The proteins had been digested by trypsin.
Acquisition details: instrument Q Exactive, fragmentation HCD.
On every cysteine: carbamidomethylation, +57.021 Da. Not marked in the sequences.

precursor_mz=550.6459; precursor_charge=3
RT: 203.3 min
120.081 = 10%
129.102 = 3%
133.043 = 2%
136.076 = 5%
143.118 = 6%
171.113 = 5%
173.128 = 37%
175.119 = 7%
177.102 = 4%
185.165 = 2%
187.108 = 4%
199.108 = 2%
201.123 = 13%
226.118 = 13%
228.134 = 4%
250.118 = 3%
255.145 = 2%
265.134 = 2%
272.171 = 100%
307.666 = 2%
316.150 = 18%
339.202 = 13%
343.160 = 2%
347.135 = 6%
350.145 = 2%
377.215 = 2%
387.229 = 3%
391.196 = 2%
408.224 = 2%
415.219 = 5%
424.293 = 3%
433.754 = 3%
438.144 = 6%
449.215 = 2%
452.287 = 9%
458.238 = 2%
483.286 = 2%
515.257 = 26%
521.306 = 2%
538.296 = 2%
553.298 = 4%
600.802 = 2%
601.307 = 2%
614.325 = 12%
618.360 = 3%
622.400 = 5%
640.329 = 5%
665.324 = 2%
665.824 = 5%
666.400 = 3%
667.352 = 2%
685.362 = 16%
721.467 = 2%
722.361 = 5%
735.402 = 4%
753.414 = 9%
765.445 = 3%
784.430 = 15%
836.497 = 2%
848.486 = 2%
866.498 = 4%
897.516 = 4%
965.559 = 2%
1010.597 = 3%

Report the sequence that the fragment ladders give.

The precursor at m/z 550.6459, charge 3+, has a neutral mass of 1648.916 Da.

For the y series, read from the C-terminus and start from water plus a proton (19.018):
y1 175.119: +156.101 = R
y2 272.171: +97.052 = P
y(n) 458.238: +186.067 = a gap (could be W, or A + D, or E + G, in either order)
y(n) 515.257: +57.019 = G
y(n) 614.325: +99.068 = V
y(n) 685.362: +71.037 = A
y(n) 784.430: +99.068 = V
y(n) 897.516: +113.086 = L/I
y(n) 1010.597: +113.081 = L/I
The last y ion falls 639.33 short of MH+, which corresponds to a gap, left open

b ladder from the N-terminus, baseline proton = 1.007:
b2 201.123: +200.116 = a gap (could be L/I + S, or T + V, in either order)
b3 316.150: +115.027 = D
b4 415.219: +99.069 = V
b6 640.329: +225.110 = a gap (could be P + Q, in either order)
b7 753.414: +113.085 = L/I
b8 866.498: +113.084 = L/I
b9 965.559: +99.061 = V

What the steps support is [200.116 Da]DV[225.110 Da]LLVAVG[186.067 Da]PR; they leave the rest open. L = Leu or Ile.

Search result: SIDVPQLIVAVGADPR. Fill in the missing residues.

200.116 = SI (calculated 200.116)
225.110 = PQ (calculated 225.111)
186.067 = AD (calculated 186.064)
Its calculated mass is 1648.915 Da, and the precursor gives 1648.916.

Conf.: 99%
Marked peaks:
mz,ion
143.12,int(VA-CO)
171.11,int(VA)
173.13,a_2
175.12,y_1
201.12,b_2
226.12,int(PQ)
228.13,int(AVG)
255.15,y_2-NH3
272.17,y_2
307.67,y_6^2
316.15,b_3
339.20,int(PQL)
343.16,int(VGAD)
415.22,b_4
452.29,int(PQLI)
458.24,y_4
515.26,y_5
614.33,y_6
618.36,y_12^2
640.33,b_6
667.35,y_7-H2O
685.36,y_7
735.40,b_7-H2O
753.41,b_7
784.43,y_8
848.49,b_8-H2O
866.50,b_8
897.52,y_9
965.56,b_9
1010.60,y_10